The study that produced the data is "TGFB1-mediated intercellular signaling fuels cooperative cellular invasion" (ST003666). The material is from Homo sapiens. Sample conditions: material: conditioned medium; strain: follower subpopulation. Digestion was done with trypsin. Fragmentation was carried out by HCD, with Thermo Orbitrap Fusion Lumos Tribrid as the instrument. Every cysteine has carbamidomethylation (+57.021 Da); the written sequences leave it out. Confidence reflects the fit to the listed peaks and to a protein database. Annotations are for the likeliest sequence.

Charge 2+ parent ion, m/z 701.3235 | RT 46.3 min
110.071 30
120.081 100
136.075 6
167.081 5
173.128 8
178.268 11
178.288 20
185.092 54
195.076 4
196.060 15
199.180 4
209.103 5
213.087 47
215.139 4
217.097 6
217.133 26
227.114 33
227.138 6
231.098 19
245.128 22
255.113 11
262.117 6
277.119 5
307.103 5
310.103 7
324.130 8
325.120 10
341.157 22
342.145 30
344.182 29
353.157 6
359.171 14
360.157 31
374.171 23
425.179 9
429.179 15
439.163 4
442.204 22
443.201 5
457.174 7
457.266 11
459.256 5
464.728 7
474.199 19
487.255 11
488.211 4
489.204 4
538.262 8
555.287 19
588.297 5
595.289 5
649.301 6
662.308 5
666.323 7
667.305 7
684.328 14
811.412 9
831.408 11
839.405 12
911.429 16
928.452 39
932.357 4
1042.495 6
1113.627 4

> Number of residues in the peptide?
Its length is 12 residues.

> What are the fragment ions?
227.114 = y2 +HA | 341.157 = y3 +N | 442.204 = y4 +T | 555.287 = y5 +L | 684.328 = y6 +E | 928.452 = y8 +PF | 464.728 = y8(2+) | 1042.495 = y9 +N | 595.289 = y10(2+) +F | 213.087 = b2 +DP | 360.157 = b3 +F | 474.199 = b4 +N | 209.103 = y2-H2O | 324.130 = y3-NH3 | 425.179 = y4-NH3 | 538.262 = y5-NH3 | 666.323 = y6-H2O | 667.305 = y6-NH3 | 911.429 = y8-NH3 | 195.076 = b2-H2O | 342.145 = b3-H2O | 457.174 = b4-NH3 | 185.092 = a2 | 215.139 = LT internal | 217.133 = PF-CO internal | 245.128 = PF internal | 262.117 = FN internal | 277.119 = FE internal | 344.182 = ELT internal | 353.157 = TNH internal | 359.171 = PFN internal | 374.171 = PFE internal | 487.255 = PFEL internal | 488.211 = NPFE internal | 110.071 = imm(H) | 120.081 = imm(F)

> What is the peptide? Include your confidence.
DPFNPFELTNHA
Match probability: 0.99

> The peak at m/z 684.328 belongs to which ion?
Ion y6 is the peak at m/z 684.328: the last 6 residues (ELTNHA), charge 1+.

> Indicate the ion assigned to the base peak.
That peak, m/z 120.081, is imm(F): the immonium ion of phenylalanine.

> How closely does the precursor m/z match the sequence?
Expected m/z 701.3253; deviation -2.6 ppm.

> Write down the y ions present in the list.
y2, y3, y4, y5, y6, y8, y9 and y10.